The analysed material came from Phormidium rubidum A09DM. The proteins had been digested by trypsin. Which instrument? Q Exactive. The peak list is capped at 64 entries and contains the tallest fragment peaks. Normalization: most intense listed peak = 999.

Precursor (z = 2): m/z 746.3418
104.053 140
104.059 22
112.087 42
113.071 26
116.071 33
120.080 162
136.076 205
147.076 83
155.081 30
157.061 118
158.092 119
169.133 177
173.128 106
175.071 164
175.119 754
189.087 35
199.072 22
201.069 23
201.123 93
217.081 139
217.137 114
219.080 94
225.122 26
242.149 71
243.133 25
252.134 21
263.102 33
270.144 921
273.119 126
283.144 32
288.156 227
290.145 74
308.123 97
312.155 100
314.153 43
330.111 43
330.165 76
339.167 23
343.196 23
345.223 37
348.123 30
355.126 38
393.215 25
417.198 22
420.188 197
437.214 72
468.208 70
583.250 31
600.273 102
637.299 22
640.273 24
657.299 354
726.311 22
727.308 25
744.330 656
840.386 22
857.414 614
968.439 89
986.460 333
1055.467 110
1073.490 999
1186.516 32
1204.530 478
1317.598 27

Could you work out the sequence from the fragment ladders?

A neutral mass of 1490.669 Da follows from the precursor at m/z 746.3418 with charge 2+.

The y series goes from the C-terminus, and its starting value is water plus a proton (19.018):
y1 175.119: +156.101 = R
y2 290.145: +115.026 = D
y3 437.214: +147.069 = F
y4 600.273: +163.059 = Y
y6 744.330: +144.057 = a gap, perhaps G + S
y7 857.414: +113.084 = L/I
y8 986.460: +129.046 = E
y9 1073.490: +87.030 = S
y10 1204.530: +131.040 = M
From: last y ion; to: whole peptide (MH+); difference: 287.15 = a gap, perhaps M + R, or T + W

b series, reading in from the N-terminus, initial value a proton (1.007):
b2 175.071: +174.064 = a gap, perhaps A + C, or S + S
b3 288.156: +113.085 = L/I
b(n) 1055.467: +767.311 = residues not identified by this step
From: last b ion; to: whole peptide (MH+ - H2O); difference: 418.20 = residues not identified by this step

So far the sequence reads <174.064>LMSEL<144.057>YFDR, with masses in place of the unread parts. Read L as L or I.

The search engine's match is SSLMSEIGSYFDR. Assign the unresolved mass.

Gap 174.064 -> SS (174.064)
Gap 144.057 -> GS (144.053)
Its calculated mass is 1490.671 Da, and the precursor gives 1490.669.

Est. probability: 90%
Other possibilities: SSLMSEISGYFDR (confidence 10%)
Fragment ions for the first candidate: 104.053 [immonium M], 112.087 [immonium R-NH3], 120.080 [immonium F], 136.076 [immonium Y], 147.076 [a2], 157.061 [b2-H2O], 158.092 [y1-NH3], 173.128 [int. SL-CO], 175.071 [b2], 175.119 [y1], 189.087 [int. SE-CO], 199.072 [int. SE-H2O], 201.069 [int. MS-H2O], 201.123 [int. SL], 217.081 [int. SE], 219.080 [int. MS], 225.122 [int. EI-H2O], 243.133 [int. EI], 263.102 [int. FD], 270.144 [b3-H2O], 273.119 [y2-NH3], 288.156 [b3], 290.145 [y2], 308.123 [int. GSY], 312.155 [int. SEI-H2O], 330.111 [int. MSE-H2O], 330.165 [int. SEI], 348.123 [int. MSE], 420.188 [y3-NH3], 437.214 [y3], 583.250 [y4-NH3], 600.273 [y4], 727.308 [y6-NH3], 744.330 [y6], 840.386 [y7-NH3], 857.414 [y7], 968.439 [y8-H2O], 986.460 [y8], 1055.467 [b10], 1073.490 [y9], 1186.516 [y10-H2O], 1204.530 [y10]